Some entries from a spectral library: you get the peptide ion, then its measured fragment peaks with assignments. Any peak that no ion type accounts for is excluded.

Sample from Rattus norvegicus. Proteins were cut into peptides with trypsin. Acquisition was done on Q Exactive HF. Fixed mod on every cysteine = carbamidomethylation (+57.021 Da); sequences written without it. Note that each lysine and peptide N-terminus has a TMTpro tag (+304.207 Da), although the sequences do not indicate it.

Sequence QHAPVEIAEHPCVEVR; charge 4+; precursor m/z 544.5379
#1 110.071	999 = immonium H
#2 141.102	13 = AP-CO internal
#3 158.092	12 = y1-NH3
#4 169.097	16 = AP internal
#5 169.133	228 = PV-CO internal
#6 175.119	72 = y1
#7 181.108	13 = HA-CO internal
#8 197.128	136 = PV internal
#9 201.087	12 = AE internal
#10 201.123	14 = VE-CO internal
#11 209.103	15 = HA internal
#12 215.139	34 = EI-CO internal
#13 229.118	41 = VE internal
#14 230.096	19 = PC-CO internal
#15 243.134	12 = EI internal
#16 249.098	13 = EH-H2O internal
#17 258.091	43 = PC internal
#18 267.109	24 = EH internal
#19 274.187	145 = y2
#20 305.215	30 = intact tag
#21 314.171	18 = EIA internal
#22 326.171	195 = PVE internal
#23 338.146	31 = AEH internal
#24 342.201	14 = VEI internal
#25 357.159	19 = PCV internal
#26 397.208	28 = APVE internal
#27 403.230	29 = y3
#28 405.278	72 = a1
#29 433.273	773 = b1
#30 439.255	47 = PVEI internal
#31 451.230	13 = IAEH internal
#32 486.203	37 = PCVE internal
#33 502.298	60 = y4
#34 510.292	42 = PVEIA internal
#35 542.337	387 = a2
#36 552.322	12 = b2-H2O
#37 553.305	13 = b2-NH3
#38 570.332	665 = b2
#39 585.269	10 = PCVEV internal
#40 613.374	82 = a3
#41 639.333	35 = PVEIAE internal
#42 641.369	282 = b3
#43 662.329	139 = y5
#44 738.421	19 = b4
#45 742.354	35 = y6-NH3
#46 748.399	37 = b11-H2O 2+
#47 759.381	909 = y6
#48 809.495	12 = a5
#49 837.490	34 = b5
#50 878.430	31 = y7-H2O
#51 879.414	12 = y7-NH3
#52 896.440	319 = y7
#53 938.538	15 = a6
#54 966.532	121 = b6
#55 1007.474	11 = y8-H2O
#56 1008.463	11 = y8-NH3
#57 1025.483	156 = y8
#58 1051.623	11 = a7
#59 1079.497	13 = y9-NH3
#60 1079.616	35 = b7
#61 1096.520	315 = y9
#62 1150.653	34 = b8
#63 1209.604	168 = y10
#64 1279.700	15 = b9
#65 1320.635	77 = y11-H2O
#66 1338.647	203 = y11
#67 1437.714	113 = y12
#68 1534.767	132 = y13
#69 1605.806	11 = y14
Confidence in the match: high